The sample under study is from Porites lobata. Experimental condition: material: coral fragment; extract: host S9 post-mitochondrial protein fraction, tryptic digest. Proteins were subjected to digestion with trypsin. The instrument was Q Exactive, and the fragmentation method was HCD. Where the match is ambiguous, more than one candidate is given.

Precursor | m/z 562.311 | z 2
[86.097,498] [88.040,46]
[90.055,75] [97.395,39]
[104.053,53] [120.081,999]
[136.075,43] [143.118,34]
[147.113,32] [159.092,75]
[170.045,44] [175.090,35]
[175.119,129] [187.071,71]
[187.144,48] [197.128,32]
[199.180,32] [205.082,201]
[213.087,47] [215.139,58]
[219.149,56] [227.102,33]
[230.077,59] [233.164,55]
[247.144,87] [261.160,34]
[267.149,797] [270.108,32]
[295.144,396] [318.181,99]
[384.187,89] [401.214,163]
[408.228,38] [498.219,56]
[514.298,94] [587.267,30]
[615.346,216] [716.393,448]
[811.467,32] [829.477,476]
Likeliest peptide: FFLTTLPER
How sure: confident, 99%
Modifications: none
Monoisotopic mass: 1122.6073 Da
Matched intensity: 79%
Cleavages seen: 6 of 8
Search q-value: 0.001
Protein: Glutathione S-transferase (PLOB_00001229, A0ABN8Q1F9)
Species: Porites lobata
Precursor neutral mass: 1122.607 Da
Order not fixed by the main ion series: P7-E8
Ions assigned:
ion	m/z
y1 +R	175.12
y3 +PE	401.21
y4 +L	514.30
y5 +T	615.35
y6 +T	716.39
y7 +L	829.48
b2 +FF	295.14
b3 +L	408.23
y3-NH3	384.19
y7-H2O	811.47
a2	267.15
int(LT-CO)	187.14
int(LT-H2O)	197.13
int(LT)	215.14
int(PE)	227.10
int(FL-CO)	233.16
int(FL)	261.16
imm L/I	86.10
imm F	120.08